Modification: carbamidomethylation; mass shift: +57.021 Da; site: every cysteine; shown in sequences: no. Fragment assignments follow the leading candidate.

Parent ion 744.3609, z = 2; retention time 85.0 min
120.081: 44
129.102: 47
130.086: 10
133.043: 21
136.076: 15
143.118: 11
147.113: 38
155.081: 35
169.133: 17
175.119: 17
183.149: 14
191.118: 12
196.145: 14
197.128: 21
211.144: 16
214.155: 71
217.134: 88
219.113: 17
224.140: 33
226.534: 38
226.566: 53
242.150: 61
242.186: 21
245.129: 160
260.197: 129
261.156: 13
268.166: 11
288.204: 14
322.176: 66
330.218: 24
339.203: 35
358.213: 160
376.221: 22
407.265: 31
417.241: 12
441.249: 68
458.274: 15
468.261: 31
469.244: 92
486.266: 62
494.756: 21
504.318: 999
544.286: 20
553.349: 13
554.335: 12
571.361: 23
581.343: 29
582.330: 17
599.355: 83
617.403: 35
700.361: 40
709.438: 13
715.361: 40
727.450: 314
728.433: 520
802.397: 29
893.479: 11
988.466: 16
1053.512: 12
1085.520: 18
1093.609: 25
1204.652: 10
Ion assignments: 147.113 [y1+] | 715.361 [y6+] | 802.397 [y7+] | 988.466 [y8+] | 1085.520 [y9+] | 245.129 [b2+] | 129.102 [y1-H2O+] | 130.086 [y1-NH3+] | 217.134 [a2+]
Sequence: IMASPWSPPGWMK
ID confidence: high, 90%
Modifications: none | Elemental formula: C70H102N16O16S2 | Monoisotopic mass: 1486.7101 Da | Error: -1.9 ppm | Share of listed intensity explained: 11% | Cleavages seen: 6 of 12 | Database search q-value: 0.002 | Order not shown by the fragments: I1-M2, A3-S4, P8-M12

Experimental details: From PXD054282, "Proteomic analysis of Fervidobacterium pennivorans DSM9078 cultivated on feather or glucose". The sample material stems from Fervidobacterium pennivorans DSM 9078. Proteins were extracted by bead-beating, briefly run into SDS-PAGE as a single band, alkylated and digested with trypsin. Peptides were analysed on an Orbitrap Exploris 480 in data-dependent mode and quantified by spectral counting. Sample conditions: strain: DSM 9078; genome: CP003260. Proteins were proteolysed with trypsin. Instrument | Orbitrap Exploris 480.